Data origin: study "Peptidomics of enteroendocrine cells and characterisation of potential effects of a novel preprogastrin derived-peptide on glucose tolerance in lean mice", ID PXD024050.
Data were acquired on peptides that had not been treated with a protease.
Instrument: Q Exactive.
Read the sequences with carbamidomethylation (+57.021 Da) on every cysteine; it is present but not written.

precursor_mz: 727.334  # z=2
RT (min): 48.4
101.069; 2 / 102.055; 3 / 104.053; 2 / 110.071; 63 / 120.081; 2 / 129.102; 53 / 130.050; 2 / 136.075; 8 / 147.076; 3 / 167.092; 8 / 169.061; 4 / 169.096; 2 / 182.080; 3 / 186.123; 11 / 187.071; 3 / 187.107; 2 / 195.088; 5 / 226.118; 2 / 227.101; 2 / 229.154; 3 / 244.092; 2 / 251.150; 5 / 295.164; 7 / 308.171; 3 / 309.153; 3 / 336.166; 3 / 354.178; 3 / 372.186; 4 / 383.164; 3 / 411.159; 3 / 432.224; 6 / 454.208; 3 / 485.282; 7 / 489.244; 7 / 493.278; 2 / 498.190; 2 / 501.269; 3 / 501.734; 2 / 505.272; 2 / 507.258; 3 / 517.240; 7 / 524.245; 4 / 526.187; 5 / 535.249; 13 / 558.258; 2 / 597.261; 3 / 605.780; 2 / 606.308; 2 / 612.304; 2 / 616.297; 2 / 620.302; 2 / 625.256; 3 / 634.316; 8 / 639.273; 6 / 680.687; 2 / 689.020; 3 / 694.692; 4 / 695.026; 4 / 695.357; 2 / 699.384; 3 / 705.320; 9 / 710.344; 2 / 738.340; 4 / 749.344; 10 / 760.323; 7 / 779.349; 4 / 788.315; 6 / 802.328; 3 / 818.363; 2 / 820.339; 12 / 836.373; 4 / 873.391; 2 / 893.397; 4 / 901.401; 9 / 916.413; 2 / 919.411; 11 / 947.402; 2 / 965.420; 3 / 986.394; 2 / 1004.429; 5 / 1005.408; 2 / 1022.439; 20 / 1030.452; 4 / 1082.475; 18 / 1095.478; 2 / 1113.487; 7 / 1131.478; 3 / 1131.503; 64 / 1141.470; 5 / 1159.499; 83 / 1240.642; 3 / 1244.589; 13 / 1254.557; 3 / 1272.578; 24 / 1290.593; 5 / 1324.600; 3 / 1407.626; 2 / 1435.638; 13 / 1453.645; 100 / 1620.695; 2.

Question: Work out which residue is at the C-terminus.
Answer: Tyrosine, written Y.

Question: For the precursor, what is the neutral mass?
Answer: 1452.653 Da. Working: subtract the proton mass 1.00728 from the m/z, then multiply by 2.

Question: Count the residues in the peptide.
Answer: Its length is 13 residues.

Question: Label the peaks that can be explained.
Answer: 182.080 (y1) | 295.164 (y2) | 432.224 (y3) | 489.244 (y4) | 705.320 (y6) | 820.339 (y7) | 919.411 (y8) | 1082.475 (y9) | 1324.600 (y12) | 130.050 (b1) | 187.071 (b2) | 244.092 (b3) | 372.186 (b4) | 535.249 (b5) | 634.316 (b6) | 749.344 (b7) | 836.373 (b8) | 965.420 (b9) | 1022.439 (b10) | 1159.499 (b11) | 1272.578 (b12) | 802.328 (y7-H2O) | 901.401 (y8-H2O) | 169.061 (b2-H2O) | 354.178 (b4-H2O) | 517.240 (b5-H2O) | 818.363 (b8-H2O) | 947.402 (b9-H2O) | 1004.429 (b10-H2O) | 1005.408 (b10-NH3) | 102.055 (a1) | 507.258 (a5) | 1131.503 (a11) | 1244.589 (a12) | 1453.645 (prec) | 167.092 (internal GH-CO) | 186.123 (internal GK) | 195.088 (internal GH) | 251.150 (internal HL) | 308.171 (internal GHL) | 411.159 (internal SEGH) | 110.071 (imm H) | 136.075 (imm Y)

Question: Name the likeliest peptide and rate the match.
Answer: (ac)-SGGKYVDSEGHLY
Reliability: secure, 99%